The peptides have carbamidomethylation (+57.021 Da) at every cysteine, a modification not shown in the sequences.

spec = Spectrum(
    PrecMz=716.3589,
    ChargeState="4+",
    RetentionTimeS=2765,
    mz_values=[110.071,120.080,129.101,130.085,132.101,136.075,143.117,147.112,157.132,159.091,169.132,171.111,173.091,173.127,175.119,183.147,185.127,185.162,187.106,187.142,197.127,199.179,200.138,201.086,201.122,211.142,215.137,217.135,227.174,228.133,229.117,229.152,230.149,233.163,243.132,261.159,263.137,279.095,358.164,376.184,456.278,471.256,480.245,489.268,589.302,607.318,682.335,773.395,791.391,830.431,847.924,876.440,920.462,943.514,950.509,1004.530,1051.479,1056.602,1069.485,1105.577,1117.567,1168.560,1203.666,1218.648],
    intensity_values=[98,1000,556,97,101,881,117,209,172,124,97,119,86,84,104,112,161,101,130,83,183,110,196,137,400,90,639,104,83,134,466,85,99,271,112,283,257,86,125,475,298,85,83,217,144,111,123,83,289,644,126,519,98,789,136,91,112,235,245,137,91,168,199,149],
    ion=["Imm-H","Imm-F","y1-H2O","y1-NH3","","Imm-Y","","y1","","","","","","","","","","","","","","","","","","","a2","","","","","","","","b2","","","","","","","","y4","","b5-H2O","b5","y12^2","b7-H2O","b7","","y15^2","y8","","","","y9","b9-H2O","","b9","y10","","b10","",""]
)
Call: E[Methyl]VLHNPSYDVLFAEETKPGLEGFEK
Probability: 30%
Not ruled out: anything else 70%

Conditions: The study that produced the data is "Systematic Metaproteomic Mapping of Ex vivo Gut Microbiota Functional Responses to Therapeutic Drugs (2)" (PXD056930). Sample details: organism: human gut metagenome; material: feces (ex vivo cultured gut microbiota). Enzymatic digestion was performed using trypsin. The spectra come from Orbitrap Exploris 480, and fragmentation was by HCD.